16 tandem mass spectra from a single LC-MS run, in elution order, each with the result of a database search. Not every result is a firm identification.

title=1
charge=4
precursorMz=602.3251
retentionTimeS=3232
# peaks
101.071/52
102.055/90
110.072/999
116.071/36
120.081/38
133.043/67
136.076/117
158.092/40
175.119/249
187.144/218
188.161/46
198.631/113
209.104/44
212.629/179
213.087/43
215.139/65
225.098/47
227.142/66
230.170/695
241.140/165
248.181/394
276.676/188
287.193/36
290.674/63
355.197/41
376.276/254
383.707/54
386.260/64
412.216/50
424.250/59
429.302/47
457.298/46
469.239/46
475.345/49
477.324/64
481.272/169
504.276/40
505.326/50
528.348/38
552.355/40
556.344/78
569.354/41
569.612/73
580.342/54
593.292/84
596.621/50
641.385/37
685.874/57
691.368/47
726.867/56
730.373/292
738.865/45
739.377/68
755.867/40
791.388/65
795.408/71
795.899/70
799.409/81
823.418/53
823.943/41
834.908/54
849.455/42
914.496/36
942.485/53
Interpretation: [+229.1629]-GHGVEGGNVAK[+229.1629]PDPEVTER - very strong
Theoretical neutral mass: 2405.2705 Da; Cleavages seen: 12 of 18; Cleavage: one end was not made by the enzyme; Order not shown by the fragments: A10-D13, P14-E15, V16-E18
Fragment assignments: 102.055 [immonium E], 110.072 [immonium H], 158.092 [y1-NH3], 175.119 [y1], 212.629 [b2²⁺], 213.087 [PD internal], 230.170 [tag ion], 241.140 [b3²⁺], 287.193 [b1], 290.674 [b4²⁺], 355.197 [b5²⁺], 383.707 [b6²⁺], 412.216 [b7²⁺], 424.250 [b2], 429.302 [AK[+229.1629] internal], 469.239 [b8²⁺], 481.272 [b3], 504.276 [y4], 580.342 [b4], 641.385 [AK[+229.1629]PD internal], 685.874 [y10²⁺], 691.368 [b5-H2O], 730.373 [y6], 849.455 [y14²⁺]

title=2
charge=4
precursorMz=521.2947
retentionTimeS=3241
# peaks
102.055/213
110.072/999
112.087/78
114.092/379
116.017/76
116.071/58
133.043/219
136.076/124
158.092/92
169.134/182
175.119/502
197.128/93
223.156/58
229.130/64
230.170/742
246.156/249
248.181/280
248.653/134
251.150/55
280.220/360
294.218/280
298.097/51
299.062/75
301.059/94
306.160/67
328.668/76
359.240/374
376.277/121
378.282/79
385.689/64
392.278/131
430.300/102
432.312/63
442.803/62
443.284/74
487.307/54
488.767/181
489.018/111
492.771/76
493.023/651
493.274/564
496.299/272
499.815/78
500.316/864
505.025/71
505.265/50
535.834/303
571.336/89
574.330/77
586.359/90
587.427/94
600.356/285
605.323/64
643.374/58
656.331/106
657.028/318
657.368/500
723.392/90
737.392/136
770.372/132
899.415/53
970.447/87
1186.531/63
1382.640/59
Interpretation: [+229.1629]-RPVHEYK[+229.1629]GC[+57.0215]HLAR picked at isotope +1 - moderate
Fragment assignments: 102.055 [immonium E], 110.072 [immonium H], 112.087 [immonium R-NH3], 133.043 [immonium C(cam)], 136.076 [immonium Y], 158.092 [y1-NH3], 175.119 [y1], 229.130 [y2-NH3], 230.170 [tag ion], 246.156 [y2], 248.653 [y4²⁺], 328.668 [y5²⁺], 359.240 [y3], 496.299 [y4], 656.331 [y5]

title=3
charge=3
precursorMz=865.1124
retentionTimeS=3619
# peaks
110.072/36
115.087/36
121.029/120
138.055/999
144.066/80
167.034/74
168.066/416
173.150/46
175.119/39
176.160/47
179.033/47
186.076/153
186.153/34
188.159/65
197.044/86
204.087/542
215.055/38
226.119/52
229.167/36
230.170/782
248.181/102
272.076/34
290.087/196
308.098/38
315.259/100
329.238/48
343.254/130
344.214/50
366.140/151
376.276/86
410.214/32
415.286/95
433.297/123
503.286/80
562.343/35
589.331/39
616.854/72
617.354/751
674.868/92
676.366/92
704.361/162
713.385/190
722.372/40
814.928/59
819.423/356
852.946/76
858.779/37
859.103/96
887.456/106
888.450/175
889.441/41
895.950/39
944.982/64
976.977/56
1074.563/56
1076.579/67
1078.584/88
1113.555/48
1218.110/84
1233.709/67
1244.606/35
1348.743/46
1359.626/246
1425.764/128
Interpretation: [+229.1629]-LC[+57.0215]NSPSPQMN[+0.9840]GK[+229.1629]PC[+57.0215]EGK[+229.1629] picked at isotope +1 - strong
Theoretical neutral mass: 2591.3115 Da; Cleavages seen: 12 of 16; Order not shown by the fragments: N3-S4, P5-S6, P7-Q8, G11-K12
Fragment assignments: 230.170 [tag ion], 315.259 [a1], 343.254 [b1], 376.276 [y1], 410.214 [y5²⁺], 415.286 [y2-H2O], 433.297 [y2], 503.286 [b2], 562.343 [y3], 589.331 [a3], 617.354 [y7²⁺], 674.868 [y8²⁺], 676.366 [a4], 704.361 [b4], 722.372 [y4], 819.423 [y5], 852.946 [y11²⁺], 858.779 [prec-H2O³⁺], 859.103 [prec-NH3³⁺], 887.456 [b12²⁺], 888.450 [b6], 944.982 [y13²⁺], 1113.555 [b8], 1233.709 [y7], 1244.606 [b9], 1348.743 [y8], 1359.626 [b10]

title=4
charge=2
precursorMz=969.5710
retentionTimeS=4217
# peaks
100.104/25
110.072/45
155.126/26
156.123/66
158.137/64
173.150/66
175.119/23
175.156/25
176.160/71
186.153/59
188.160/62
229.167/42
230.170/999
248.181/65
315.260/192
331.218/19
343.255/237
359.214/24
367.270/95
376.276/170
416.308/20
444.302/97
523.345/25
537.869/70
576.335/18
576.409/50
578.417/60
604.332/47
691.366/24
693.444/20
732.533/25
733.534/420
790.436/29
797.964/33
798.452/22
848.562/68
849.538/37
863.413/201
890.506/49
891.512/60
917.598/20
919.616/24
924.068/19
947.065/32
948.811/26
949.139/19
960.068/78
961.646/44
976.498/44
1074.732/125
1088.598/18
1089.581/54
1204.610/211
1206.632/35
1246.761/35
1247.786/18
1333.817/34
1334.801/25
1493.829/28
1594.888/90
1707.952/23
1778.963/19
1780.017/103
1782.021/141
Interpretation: [+229.1629]-ITC[+57.0215]SGDLLDK[+229.1629]K[+229.1629] picked at isotope +1 - very strong
Theoretical neutral mass: 1936.1272 Da; Cleavages seen: 9 of 10; Order not shown by the fragments: G5-D6
Fragment assignments: 230.170 [tag ion], 315.260 [a1], 343.255 [b1], 376.276 [y1], 416.308 [a2], 444.302 [b2], 537.869 [y5²⁺], 576.335 [a3], 604.332 [b3], 691.366 [b4], 733.534 [y2], 848.562 [y3], 863.413 [b6], 960.068 [prec-H2O²⁺], 961.646 [y4], 976.498 [b7], 1074.732 [y5], 1089.581 [b8], 1204.610 [b9], 1333.817 [y8], 1493.829 [y9], 1594.888 [y10]

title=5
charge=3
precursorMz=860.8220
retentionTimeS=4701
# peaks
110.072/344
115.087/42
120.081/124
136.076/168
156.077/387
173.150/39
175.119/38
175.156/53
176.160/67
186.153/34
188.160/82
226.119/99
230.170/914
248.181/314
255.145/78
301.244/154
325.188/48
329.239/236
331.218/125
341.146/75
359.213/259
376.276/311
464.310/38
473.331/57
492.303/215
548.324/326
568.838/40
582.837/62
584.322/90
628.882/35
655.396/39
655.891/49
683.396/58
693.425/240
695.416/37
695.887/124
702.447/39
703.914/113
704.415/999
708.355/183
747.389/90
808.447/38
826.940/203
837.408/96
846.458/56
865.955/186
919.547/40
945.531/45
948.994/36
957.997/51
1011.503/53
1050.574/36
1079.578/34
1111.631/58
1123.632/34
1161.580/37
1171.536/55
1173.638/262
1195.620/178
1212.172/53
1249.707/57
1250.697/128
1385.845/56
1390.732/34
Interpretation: [+229.1629]-EPQVYVLDPPK[+229.1629]EELSK[+229.1629], carrying a sodium ion in place of a proton (+21.982 Da) at an undetermined site - weak
Fragment assignments: 136.076 [immonium Y], 230.170 [tag ion], 331.218 [a1], 359.213 [b1], 376.276 [y1], 584.322 [b3], 655.396 [a4], 683.396 [b4], 693.425 [y8²⁺], 846.458 [b5], 945.531 [b6], 1050.574 [b14-H2O²⁺], 1111.631 [y15²⁺], 1195.620 [b8], 1385.845 [y8]

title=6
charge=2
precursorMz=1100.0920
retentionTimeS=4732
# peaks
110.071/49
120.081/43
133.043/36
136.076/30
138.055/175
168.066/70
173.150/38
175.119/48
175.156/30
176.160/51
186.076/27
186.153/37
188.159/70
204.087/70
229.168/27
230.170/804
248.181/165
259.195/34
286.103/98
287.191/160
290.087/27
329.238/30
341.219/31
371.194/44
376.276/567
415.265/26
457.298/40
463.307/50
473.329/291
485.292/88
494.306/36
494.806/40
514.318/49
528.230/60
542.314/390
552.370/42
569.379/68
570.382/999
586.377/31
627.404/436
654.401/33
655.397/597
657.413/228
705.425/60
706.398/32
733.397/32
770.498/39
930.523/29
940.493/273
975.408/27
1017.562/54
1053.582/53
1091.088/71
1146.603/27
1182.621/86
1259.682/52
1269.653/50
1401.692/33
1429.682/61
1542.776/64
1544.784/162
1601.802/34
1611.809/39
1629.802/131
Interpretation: [+229.1629]-GPTGIP[+15.9949]GDIESC[+57.0215]LSPPK[+229.1629] - moderate
Fragment assignments: 133.043 [immonium C(cam)], 230.170 [tag ion], 259.195 [a1], 286.103 [P[+15.9949]GD internal], 287.191 [b1], 376.276 [y1], 457.298 [a3], 473.329 [y2], 485.292 [b3], 514.318 [a4], 528.230 [P[+15.9949]GDIE internal], 542.314 [b4], 552.370 [y3-H2O], 570.382 [y3], 627.404 [a5], 655.397 [b5], 657.413 [y4], 770.498 [y5], 930.523 [y6], 940.493 [b8], 1017.562 [y7], 1053.582 [b9], 1091.088 [prec-H2O²⁺], 1146.603 [y8], 1182.621 [b10], 1259.682 [y9], 1269.653 [b11], 1401.692 [a12], 1429.682 [b12], 1542.776 [b13], 1544.784 [y12], 1601.802 [a14], 1629.802 [b14]

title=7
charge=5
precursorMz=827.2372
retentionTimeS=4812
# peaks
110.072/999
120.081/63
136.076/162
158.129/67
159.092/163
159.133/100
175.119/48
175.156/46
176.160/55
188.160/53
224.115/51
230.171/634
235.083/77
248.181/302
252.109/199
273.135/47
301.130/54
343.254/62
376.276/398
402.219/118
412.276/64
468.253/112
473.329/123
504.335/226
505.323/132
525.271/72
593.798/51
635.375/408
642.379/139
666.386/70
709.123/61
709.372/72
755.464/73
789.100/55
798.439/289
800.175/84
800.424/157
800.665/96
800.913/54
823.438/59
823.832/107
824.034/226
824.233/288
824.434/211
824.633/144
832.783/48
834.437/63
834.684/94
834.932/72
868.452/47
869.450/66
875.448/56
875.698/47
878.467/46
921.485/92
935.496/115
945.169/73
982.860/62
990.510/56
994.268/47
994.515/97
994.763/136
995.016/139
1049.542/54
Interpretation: [+229.1629]-SERSSSGLLEWESK[+229.1629]SDALETLGFLNHYQMK[+229.1629] picked at isotope +2 - weak
Fragment assignments: 110.072 [immonium H], 120.081 [immonium F], 136.076 [immonium Y], 159.092 [immonium W], 230.171 [tag ion], 376.276 [y1], 468.253 [y5²⁺], 525.271 [y6²⁺], 635.375 [y3], 798.439 [y4], 823.438 [prec-NH3⁵⁺], 935.496 [y5], 1049.542 [y6]

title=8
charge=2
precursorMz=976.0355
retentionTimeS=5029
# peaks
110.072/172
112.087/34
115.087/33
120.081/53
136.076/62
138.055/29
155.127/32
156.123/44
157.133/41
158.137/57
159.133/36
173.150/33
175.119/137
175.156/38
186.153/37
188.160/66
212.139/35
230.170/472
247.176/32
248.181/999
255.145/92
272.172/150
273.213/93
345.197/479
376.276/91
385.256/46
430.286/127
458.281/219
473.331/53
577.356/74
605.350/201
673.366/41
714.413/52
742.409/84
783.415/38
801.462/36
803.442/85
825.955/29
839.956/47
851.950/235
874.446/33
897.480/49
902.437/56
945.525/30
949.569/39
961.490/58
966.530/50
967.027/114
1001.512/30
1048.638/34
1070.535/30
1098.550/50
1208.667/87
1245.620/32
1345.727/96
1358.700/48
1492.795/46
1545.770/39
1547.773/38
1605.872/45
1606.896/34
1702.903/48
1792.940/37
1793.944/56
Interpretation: [+229.1629]-DLHFLEELQLGHNR picked at isotope +1 - very weak
Fragment assignments: 110.072 [immonium H], 112.087 [immonium R-NH3], 120.081 [immonium F], 175.119 [y1], 230.170 [tag ion], 345.197 [b1], 430.286 [a2], 458.281 [b2], 714.413 [a4], 742.409 [b4]

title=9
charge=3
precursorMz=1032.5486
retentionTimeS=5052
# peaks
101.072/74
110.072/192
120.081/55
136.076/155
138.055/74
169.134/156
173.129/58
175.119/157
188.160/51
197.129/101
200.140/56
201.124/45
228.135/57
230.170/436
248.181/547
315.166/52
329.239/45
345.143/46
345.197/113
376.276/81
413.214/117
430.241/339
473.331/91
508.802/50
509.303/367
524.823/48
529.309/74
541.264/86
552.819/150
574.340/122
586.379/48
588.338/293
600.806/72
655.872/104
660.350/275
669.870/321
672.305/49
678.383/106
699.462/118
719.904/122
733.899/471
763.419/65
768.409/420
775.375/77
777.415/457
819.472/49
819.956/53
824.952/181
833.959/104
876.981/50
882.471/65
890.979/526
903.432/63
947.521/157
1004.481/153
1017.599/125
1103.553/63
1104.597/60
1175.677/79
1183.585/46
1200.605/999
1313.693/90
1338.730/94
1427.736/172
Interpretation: [+229.1629]-DK[+229.1629]LSDSAYQSINIPVTQDMVPSAR picked at isotope +2 - very strong
Theoretical neutral mass: 3092.6218 Da; Cleavages seen: 18 of 23; Order not shown by the fragments: K2-D5, P21-A23
Fragment assignments: 101.072 [immonium Q], 136.076 [immonium Y], 169.134 [PV-CO internal], 173.129 [LS-CO internal], 175.119 [y1], 197.129 [PV internal], 200.140 [IN-CO internal], 201.124 [LS internal], 228.135 [IN internal], 230.170 [tag ion], 315.166 [SIN internal], 345.143 [TQD internal], 345.197 [b1], 413.214 [y4-NH3], 430.241 [y4], 509.303 [b5²⁺], 529.309 [y5], 541.264 [PVTQD internal], 552.819 [b6²⁺], 588.338 [b7²⁺], 600.806 [y11²⁺], 660.350 [y6], 669.870 [b8²⁺], 672.305 [PVTQDM internal], 733.899 [b9²⁺], 768.409 [b10-H2O²⁺], 775.375 [y7], 777.415 [b10²⁺], 824.952 [b11-H2O²⁺], 833.959 [b11²⁺], 882.471 [b12-NH3²⁺], 890.979 [b12²⁺], 903.432 [y8], 947.521 [b13²⁺], 1004.481 [y9], 1017.599 [b5], 1103.553 [y10], 1175.677 [b7], 1183.585 [y11-NH3], 1200.605 [y11], 1313.693 [y12], 1338.730 [b8], 1427.736 [y13]

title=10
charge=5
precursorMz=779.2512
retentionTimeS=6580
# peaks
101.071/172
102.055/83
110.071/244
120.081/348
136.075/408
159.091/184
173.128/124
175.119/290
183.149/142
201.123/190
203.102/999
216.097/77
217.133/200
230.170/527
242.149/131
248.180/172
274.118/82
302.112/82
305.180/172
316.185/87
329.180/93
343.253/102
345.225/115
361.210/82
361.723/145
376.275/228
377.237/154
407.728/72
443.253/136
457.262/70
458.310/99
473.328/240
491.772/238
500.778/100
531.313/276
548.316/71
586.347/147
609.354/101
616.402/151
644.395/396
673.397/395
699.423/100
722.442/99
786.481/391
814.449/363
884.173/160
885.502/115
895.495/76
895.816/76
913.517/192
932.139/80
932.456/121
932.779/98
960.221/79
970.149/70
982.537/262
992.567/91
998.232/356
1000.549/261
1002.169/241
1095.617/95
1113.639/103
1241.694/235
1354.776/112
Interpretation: [+229.1629]-IHELYLPK[+229.1629]FSIK[+229.1629]SN[+0.9840]YELNDILSQLGIR - weak; [+229.1629]-IHELYLPK[+229.1629]FSIK[+229.1629]SNYELNDILSQLGIR picked at isotope +1 - very weak; [+229.1629]-IHELYLPK[+229.1629]FSIK[+229.1629]SNYELN[+0.9840]DILSQLGIR - very weak
Fragment assignments (first sequence): 101.071 [immonium Q], 102.055 [immonium E], 110.071 [immonium H], 120.081 [immonium F], 136.075 [immonium Y], 175.119 [y1], 230.170 [tag ion], 305.180 [b3²⁺], 329.180 [LSQ internal], 343.253 [b1], 345.225 [y3], 361.723 [b4²⁺], 443.253 [b5²⁺], 458.310 [y4], 609.354 [b3], 673.397 [y6], 722.442 [b4], 786.481 [y7], 885.502 [b5], 960.221 [b18³⁺]

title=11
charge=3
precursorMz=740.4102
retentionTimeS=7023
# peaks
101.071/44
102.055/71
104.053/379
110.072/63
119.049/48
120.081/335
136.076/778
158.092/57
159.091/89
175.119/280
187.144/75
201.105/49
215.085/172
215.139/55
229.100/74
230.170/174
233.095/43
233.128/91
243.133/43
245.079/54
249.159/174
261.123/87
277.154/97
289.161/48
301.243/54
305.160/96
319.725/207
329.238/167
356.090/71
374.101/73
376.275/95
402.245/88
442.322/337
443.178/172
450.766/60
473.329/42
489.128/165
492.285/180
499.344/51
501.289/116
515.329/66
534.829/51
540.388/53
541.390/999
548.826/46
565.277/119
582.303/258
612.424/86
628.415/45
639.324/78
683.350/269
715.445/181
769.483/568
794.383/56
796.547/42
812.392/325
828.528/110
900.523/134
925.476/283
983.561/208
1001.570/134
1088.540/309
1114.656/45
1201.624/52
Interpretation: [+229.1629]-VIVPMM[+15.9949]TLYLETPYFR picked at isotope +1 - strong
Theoretical neutral mass: 2217.1781 Da; Cleavages seen: 11 of 15; Order not shown by the fragments: P4-M5, M6-T7, P13-F15
Fragment assignments: 102.055 [immonium E], 104.053 [immonium M], 120.081 [immonium F], 136.076 [immonium Y], 158.092 [y1-NH3], 175.119 [y1], 187.144 [TL-CO internal], 201.105 [PM-CO internal], 215.139 [TL internal], 229.100 [PM internal], 230.170 [tag ion], 233.128 [PY-CO internal], 243.133 [LE internal], 249.159 [LY-CO internal], 261.123 [PY internal], 277.154 [LY internal], 301.243 [a1], 305.160 [y2-NH3], 329.238 [b1], 442.322 [b2], 541.390 [b3], 565.277 [y4-NH3], 582.303 [y4], 683.350 [y5], 769.483 [b5], 794.383 [y6-H2O], 812.392 [y6], 925.476 [y7], 1088.540 [y8], 1201.624 [y9]

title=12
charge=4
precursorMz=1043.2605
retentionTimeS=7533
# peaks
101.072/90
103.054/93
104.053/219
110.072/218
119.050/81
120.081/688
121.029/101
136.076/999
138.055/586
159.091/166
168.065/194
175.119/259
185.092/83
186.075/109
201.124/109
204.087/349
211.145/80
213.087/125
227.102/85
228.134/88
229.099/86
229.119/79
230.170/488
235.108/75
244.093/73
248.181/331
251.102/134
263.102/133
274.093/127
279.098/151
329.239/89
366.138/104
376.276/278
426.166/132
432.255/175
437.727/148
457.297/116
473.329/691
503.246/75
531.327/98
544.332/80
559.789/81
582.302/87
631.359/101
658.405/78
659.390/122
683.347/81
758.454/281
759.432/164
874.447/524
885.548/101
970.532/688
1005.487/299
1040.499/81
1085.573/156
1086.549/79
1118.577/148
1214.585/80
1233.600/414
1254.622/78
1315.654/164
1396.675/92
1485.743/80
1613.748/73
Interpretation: [+229.1629]-VQSSQDMLDYFDFIYDVNLC[+57.0215]GLTEDPDVQVSGIR picked at isotope +2 - moderate; [+229.1629]-VQSSQDMLDYFDFIYDVN[+0.9840]LC[+57.0215]GLTEDPDVQVSGIR picked at isotope +1 - very weak
Fragment assignments (first sequence): 101.072 [immonium Q], 104.053 [immonium M], 120.081 [immonium F], 136.076 [immonium Y], 175.119 [y1], 185.092 [DP-CO internal], 201.124 [LD-CO internal], 213.087 [DP internal], 228.134 [NL internal], 229.119 [LD internal], 230.170 [tag ion], 235.108 [FD-CO internal], 244.093 [QD internal], 251.102 [DY-CO internal], 263.102 [FD internal], 279.098 [DY internal], 329.239 [b1], 426.166 [DYF internal], 432.255 [y4], 457.297 [b2], 531.327 [y5], 544.332 [b3], 631.359 [b4], 659.390 [y6], 758.454 [y7], 759.432 [b5], 874.447 [b6], 970.532 [y9], 1005.487 [b7], 1085.573 [y10], 1118.577 [b8], 1214.585 [y11], 1233.600 [b9], 1315.654 [y12], 1396.675 [b10], 1485.743 [y14]

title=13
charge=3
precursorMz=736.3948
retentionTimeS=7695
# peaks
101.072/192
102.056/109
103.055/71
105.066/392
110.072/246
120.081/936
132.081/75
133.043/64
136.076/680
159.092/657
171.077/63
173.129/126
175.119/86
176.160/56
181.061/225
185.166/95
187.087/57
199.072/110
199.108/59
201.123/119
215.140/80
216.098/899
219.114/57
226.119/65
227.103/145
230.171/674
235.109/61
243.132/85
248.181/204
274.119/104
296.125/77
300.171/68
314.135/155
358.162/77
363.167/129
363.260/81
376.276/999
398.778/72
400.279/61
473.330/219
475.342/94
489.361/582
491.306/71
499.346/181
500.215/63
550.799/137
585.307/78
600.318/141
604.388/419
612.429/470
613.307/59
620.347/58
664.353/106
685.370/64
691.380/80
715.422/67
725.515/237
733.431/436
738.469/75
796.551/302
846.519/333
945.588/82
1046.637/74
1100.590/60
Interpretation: SQFPESWLWTVIEDLK[+229.1629] - very strong
Theoretical neutral mass: 2206.1513 Da; Cleavages seen: 9 of 15; Order not shown by the fragments: S1-Q2, P4-W9
Fragment assignments: 101.072 [immonium Q], 102.056 [immonium E], 120.081 [immonium F], 159.092 [immonium W], 173.129 [TV-CO internal], 199.072 [b2-NH3], 199.108 [PE-CO internal], 201.123 [TV internal], 215.140 [IE-CO internal], 216.098 [b2], 227.103 [PE internal], 230.171 [tag ion], 243.132 [IE internal], 274.119 [SW internal], 296.125 [PES-H2O internal], 300.171 [WL internal], 314.135 [PES internal], 358.162 [IED internal], 363.167 [b3], 376.276 [y1], 489.361 [y2], 500.215 [PESW internal], 604.388 [y3], 715.422 [y4-H2O], 733.431 [y4], 846.519 [y5], 945.588 [y6], 1046.637 [y7]

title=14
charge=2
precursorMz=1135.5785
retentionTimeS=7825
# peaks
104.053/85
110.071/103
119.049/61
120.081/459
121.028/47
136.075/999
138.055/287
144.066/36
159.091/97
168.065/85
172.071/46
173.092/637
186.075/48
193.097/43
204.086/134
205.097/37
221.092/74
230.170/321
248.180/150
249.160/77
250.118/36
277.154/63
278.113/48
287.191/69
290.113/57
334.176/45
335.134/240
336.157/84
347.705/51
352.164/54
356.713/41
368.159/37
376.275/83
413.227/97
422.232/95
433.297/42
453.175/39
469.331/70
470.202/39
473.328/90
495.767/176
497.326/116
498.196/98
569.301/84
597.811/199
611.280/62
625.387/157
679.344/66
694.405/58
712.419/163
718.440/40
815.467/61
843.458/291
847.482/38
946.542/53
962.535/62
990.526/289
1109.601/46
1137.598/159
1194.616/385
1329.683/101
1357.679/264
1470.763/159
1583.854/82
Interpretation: [+229.1629]-GPIQSMFFGYLLYGNYP[+15.9949]G picked at isotope +1 - very weak
Fragment assignments: 104.053 [immonium M], 120.081 [immonium F], 136.075 [immonium Y], 172.071 [GN internal], 193.097 [GY-CO internal], 205.097 [FG internal], 221.092 [GY internal], 230.170 [tag ion], 249.160 [YL-CO internal], 250.118 [NY-CO internal], 277.154 [YL internal], 278.113 [NY internal], 287.191 [b1], 334.176 [GYL internal], 335.134 [YGN internal], 352.164 [FFG internal], 368.159 [FGY internal], 469.331 [a3], 497.326 [b3], 498.196 [YGNY internal], 625.387 [b4], 694.405 [b5-H2O], 712.419 [b5], 815.467 [a6], 843.458 [b6], 962.535 [a7], 990.526 [b7], 1109.601 [a8], 1137.598 [b8], 1194.616 [b9], 1329.683 [a10], 1357.679 [b10], 1470.763 [b11], 1583.854 [b12]

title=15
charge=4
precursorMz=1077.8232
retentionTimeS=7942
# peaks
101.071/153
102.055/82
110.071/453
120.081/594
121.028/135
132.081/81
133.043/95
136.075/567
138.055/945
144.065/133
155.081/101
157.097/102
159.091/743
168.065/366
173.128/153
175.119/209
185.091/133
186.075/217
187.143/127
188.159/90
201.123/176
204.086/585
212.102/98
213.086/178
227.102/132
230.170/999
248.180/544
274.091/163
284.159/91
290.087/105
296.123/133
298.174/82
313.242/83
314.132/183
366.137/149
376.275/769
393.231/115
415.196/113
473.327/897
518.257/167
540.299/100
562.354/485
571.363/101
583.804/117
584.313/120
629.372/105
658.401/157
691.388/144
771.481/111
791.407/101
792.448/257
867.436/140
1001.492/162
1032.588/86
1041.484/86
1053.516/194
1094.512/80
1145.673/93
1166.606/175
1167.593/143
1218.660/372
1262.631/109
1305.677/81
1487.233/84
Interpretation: [+229.1629]-YFPETWIWDLVVVSSSGVHEVEVTVPDTITEWK[+229.1629] picked at isotope +2 - strong
Theoretical neutral mass: 4305.2291 Da; Cleavages seen: 10 of 32; Order not shown by the fragments: P3-T5, W8-V25, P26-I29
Fragment assignments: 102.055 [immonium E], 110.071 [immonium H], 120.081 [immonium F], 136.075 [immonium Y], 159.091 [immonium W], 230.170 [tag ion], 296.123 [PDT-H2O internal], 298.174 [TVP internal], 314.132 [PDT internal], 376.275 [y1], 393.231 [b1], 415.196 [IWD internal], 540.299 [b2], 562.354 [y2], 691.388 [y3], 792.448 [y4], 867.436 [b5], 1053.516 [b6], 1166.606 [b7], 1218.660 [y8], 1305.677 [y22-NH3²⁺]

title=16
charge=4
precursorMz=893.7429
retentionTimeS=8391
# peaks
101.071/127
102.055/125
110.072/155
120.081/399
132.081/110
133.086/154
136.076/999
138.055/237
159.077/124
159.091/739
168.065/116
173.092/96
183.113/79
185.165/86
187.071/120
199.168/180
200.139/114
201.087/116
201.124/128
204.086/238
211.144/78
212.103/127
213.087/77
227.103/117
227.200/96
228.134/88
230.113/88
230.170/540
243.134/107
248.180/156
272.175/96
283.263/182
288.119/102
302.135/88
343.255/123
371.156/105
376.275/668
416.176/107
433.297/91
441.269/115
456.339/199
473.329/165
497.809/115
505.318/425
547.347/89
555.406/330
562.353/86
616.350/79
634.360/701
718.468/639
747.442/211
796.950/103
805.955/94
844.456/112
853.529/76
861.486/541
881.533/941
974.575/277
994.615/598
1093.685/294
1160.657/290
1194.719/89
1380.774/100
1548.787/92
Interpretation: [+229.1629]-LLVYYIVTGEQTAELVSDSVWLNIEEK[+229.1629] picked at isotope +2 - strong
Theoretical neutral mass: 3568.9322 Da; Cleavages seen: 14 of 26; Order not shown by the fragments: T8-V20
Fragment assignments: 101.071 [immonium Q], 102.055 [immonium E], 136.076 [immonium Y], 159.077 [TG internal], 159.091 [immonium W], 173.092 [TA internal], 183.113 [VT-H2O internal], 187.071 [GE internal], 200.139 [LN-CO internal], 201.087 [AE internal], 201.124 [VT internal], 212.103 [QT-H2O internal], 228.134 [LN internal], 230.113 [QT internal], 230.170 [tag ion], 243.134 [EL internal], 288.119 [TGE internal], 302.135 [TAE internal], 343.255 [b1], 376.275 [y1], 416.176 [TGEQ internal], 456.339 [b2], 505.318 [y2], 555.406 [b3], 616.350 [y3-H2O], 634.360 [y3], 718.468 [b4], 747.442 [y4], 844.456 [y5-NH3], 861.486 [y5], 881.533 [b5], 974.575 [y6], 994.615 [b6], 1093.685 [b7], 1160.657 [y7]

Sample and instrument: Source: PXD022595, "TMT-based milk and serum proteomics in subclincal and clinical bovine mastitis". Source species: Bos taurus. Experimental condition: material: serum. The enzyme used for digestion was trypsin. The measurements were made on Q Exactive.